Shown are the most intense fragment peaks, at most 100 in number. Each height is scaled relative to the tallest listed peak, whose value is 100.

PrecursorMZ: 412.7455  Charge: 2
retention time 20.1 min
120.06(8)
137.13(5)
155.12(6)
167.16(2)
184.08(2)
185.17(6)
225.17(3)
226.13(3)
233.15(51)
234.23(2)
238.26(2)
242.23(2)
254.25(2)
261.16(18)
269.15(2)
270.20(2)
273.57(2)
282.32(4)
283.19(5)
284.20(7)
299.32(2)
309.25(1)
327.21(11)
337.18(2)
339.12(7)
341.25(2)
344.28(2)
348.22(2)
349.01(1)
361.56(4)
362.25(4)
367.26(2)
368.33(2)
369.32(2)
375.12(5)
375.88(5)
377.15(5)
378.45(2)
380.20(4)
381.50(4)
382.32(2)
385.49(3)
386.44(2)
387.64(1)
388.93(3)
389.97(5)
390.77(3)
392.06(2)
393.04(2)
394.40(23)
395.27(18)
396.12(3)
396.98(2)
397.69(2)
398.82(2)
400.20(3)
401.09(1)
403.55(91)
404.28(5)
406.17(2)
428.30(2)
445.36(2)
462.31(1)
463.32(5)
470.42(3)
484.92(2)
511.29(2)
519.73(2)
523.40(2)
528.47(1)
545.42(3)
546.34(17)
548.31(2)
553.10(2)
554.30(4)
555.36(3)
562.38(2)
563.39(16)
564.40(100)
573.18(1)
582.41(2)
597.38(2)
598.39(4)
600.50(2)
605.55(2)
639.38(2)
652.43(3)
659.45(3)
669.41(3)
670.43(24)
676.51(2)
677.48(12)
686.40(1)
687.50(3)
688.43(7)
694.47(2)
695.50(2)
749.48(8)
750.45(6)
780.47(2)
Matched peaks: y1-H2O 137.13, y1 155.12, a2 233.15, b2 261.16, y3 327.21, b3-H2O 344.28, b3 362.25, precursor-H2O++ 403.55, y4 463.32, y5-H2O 546.34, y5 564.40, b6-H2O 652.43, y6-H2O 659.45, b6 670.43, y6 677.48
Call: FLTK(+8)GDK(+8) [99%]
Mods: a heavy SILAC label on K4 and a heavy SILAC label on K7 | Formula: C25[13C]12H61N5[15N]4O11 | Calculated monoisotopic mass: 823.4775 Da

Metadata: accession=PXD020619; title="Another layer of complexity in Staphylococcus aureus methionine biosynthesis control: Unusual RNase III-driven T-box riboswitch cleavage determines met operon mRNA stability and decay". Sample species: Staphylococcus aureus subsp. aureus str. Newman. Protein digestion was performed with trypsin. The peptide ions were fragmented by CID. The fragment scans are low resolution (about ±0.5 m/z).